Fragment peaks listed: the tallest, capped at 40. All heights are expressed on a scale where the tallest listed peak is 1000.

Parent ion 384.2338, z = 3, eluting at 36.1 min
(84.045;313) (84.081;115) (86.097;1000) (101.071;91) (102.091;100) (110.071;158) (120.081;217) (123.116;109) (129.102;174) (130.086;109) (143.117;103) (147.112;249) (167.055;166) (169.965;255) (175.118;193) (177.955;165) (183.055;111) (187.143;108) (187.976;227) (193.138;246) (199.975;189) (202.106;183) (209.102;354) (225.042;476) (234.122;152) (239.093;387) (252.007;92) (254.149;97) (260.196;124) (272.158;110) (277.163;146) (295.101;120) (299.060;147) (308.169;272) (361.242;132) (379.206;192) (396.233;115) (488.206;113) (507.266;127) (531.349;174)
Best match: AHVAQLGLTIK
Match probability: 99%
Modifications: none
Elemental formula: C52H91N15O14
Backbone bonds with an ion: 8 of 10
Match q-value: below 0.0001
Source protein: Putative Universal stress protein (NITMOv2_1043, A0A0K2G9E5)
Species: Nitrospira moscoviensis
Measured neutral mass: 1149.680 Da
Order taken from the database: A1-H2, G7-L8
Identified fragments: 84.045 -> imm Q-NH3; 84.081 -> imm K-NH3; 86.097 -> imm L/I; 101.071 -> imm Q; 110.071 -> imm H; 129.102 -> y1-H2O; 130.086 -> y1-NH3; 147.112 -> y1; 209.102 -> b2; 254.149 -> int. GLT-H2O; 260.196 -> y2; 272.158 -> int. GLT; 308.169 -> b3; 361.242 -> y3; 379.206 -> b4; 507.266 -> b5; 531.349 -> y5

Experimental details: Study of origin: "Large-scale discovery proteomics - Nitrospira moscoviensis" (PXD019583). Sample from Nitrospira moscoviensis. Experimental condition: run type: fraction series; strain: M-1; genome: NZ_CP011801.1; material: cells; medium: NOB mineral salts medium with nitrite; setting: membrane bioreactor, steady state; extract: soluble protein fraction, high pH reversed-phase fractionated; fraction: high pH fraction 6. Proteins were proteolysed with trypsin. The mass spectrometer used for acquisition was Q Exactive.